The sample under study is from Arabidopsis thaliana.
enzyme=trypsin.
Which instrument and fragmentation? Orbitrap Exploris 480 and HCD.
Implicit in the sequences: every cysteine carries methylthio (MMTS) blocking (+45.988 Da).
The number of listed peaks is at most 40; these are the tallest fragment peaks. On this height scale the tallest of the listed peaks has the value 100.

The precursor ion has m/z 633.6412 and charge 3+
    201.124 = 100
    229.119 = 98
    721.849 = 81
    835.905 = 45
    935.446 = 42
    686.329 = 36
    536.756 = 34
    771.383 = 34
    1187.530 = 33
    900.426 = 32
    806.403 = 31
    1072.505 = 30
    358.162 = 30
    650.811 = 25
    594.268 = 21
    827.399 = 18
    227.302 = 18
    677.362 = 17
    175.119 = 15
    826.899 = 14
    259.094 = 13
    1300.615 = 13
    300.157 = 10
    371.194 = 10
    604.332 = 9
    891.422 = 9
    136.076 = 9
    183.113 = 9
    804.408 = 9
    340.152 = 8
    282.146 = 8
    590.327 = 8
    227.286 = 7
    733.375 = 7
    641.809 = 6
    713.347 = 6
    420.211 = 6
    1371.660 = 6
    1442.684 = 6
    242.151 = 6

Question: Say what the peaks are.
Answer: 175.119: y1, 201.124: a2, 229.119: b2, 242.151: int. LQ, 259.094: int. EE, 282.146: int. EVA-H2O, 300.157: int. EVA, 340.152: b3-H2O, 358.162: b3, 371.194: int. EVAA, 536.756: y9^2, 590.327: y5, 594.268: y10^2, 641.809: y11-H2O^2, 650.811: y11^2, 677.362: y6, 686.329: y12^2, 721.849: y13^2, 771.383: y14^2, 806.403: y7, 826.899: y15-H2O^2, 827.399: y15-H2O^2 13C, 835.905: y15^2, 891.422: y16-H2O^2, 900.426: y16^2, 935.446: y8, 1072.505: y9, 1187.530: y10, 1300.615: y11, 1371.660: y12, 1442.684: y13

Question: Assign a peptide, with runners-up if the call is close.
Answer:
- VEEVAALDHEESSSLQR: high, 99%

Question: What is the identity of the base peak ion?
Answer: That's a2 at m/z 201.124, in other words the first 2 residues (VE), charge 1+, minus CO.

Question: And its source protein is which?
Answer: PWWP domain-containing protein 3 (PDP3, Q9FNE4), residues 346 to 362; number of other genes with the same peptide: 3.

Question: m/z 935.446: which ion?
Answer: That peak, m/z 935.446, is y8: the last 8 residues (EESSSLQR), charge 1+.

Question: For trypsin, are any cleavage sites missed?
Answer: The peptide contains none.